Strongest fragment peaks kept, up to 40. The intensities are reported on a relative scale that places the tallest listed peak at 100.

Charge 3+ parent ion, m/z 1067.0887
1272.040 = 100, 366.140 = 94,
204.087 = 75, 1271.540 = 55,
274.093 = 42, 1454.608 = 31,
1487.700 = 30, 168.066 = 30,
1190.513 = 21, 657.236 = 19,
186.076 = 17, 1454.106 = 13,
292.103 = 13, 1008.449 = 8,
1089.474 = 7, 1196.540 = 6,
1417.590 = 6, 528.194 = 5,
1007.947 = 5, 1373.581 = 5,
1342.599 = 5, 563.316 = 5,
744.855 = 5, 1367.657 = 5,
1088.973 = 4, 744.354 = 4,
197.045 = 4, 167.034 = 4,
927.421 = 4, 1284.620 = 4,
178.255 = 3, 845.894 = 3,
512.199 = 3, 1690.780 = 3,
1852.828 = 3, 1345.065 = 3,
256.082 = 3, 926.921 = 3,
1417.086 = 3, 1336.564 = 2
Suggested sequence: unassigned
Observed mass: 3198.244 Da

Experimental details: Sample: Homo sapiens. Sample details: run type: pooled QC. Enzyme: trypsin. Acquisition details: instrument Orbitrap Fusion Lumos, fragmentation HCD.